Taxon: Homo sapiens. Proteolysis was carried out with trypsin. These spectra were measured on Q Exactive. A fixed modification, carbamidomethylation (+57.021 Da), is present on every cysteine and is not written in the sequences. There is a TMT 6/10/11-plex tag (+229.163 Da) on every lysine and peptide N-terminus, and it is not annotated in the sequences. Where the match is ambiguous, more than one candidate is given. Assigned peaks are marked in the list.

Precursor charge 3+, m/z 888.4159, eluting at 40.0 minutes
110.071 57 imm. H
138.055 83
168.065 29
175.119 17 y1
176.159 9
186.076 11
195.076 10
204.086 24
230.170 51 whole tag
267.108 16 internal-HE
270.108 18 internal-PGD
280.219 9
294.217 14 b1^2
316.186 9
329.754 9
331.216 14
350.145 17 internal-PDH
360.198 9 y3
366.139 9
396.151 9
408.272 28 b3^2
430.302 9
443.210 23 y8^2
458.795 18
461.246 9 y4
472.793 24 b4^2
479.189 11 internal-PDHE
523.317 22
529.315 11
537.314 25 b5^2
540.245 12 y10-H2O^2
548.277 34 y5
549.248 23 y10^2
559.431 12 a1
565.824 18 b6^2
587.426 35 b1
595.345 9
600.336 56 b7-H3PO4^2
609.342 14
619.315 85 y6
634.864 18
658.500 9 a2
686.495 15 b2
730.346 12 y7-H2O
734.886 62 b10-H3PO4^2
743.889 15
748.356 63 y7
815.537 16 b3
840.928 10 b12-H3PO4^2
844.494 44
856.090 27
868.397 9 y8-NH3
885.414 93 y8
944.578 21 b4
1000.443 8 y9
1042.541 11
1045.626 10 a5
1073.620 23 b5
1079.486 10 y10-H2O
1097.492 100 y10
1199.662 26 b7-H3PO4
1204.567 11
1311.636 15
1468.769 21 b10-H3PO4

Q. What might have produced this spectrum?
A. KVEEEGS(ph)PGDPDHEASTQGR [firm]

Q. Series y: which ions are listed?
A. y1, y3, y4, y5, y6, y7, y8, y9 and y10.

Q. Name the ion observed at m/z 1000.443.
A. The ion at m/z 1000.443 is y9, corresponding to the last 9 residues (DHEASTQGR), charge 1+.